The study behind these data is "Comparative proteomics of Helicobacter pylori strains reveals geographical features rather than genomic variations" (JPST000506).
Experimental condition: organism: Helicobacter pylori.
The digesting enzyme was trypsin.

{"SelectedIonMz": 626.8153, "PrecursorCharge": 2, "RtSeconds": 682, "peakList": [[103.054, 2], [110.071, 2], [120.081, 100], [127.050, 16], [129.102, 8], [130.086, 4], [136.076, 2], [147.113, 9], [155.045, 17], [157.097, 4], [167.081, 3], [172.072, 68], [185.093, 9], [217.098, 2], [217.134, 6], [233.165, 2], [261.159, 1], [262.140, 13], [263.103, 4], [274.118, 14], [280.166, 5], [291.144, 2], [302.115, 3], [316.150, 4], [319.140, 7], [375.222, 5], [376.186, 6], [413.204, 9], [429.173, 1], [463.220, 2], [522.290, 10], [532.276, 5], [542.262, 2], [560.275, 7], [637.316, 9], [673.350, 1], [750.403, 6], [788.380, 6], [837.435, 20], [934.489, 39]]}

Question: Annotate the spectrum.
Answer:
120.08	Imm-F
129.10	y1-H2O
130.09	y1-NH3
147.11	y1
155.05	b2-NH3
157.10	internal PS-CO
167.08	internal PS-H2O
172.07	b2
185.09	internal PS
233.17	internal FI-CO
261.16	internal FI
262.14	y2
263.10	internal DF
291.14	a3
302.12	b3-NH3
316.15	internal SID
319.14	b3
375.22	y3
376.19	internal IDF
413.20	internal PSID
463.22	internal SIDF
522.29	y4
532.28	y9-H2O²⁺
560.28	internal PSIDF
637.32	y5
750.40	y6
837.44	y7
934.49	y8

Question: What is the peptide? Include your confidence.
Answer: GNFPSIDFIDK
Est. probability: 99%

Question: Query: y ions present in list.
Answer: y1, y2, y3, y4, y5, y6, y7 and y8.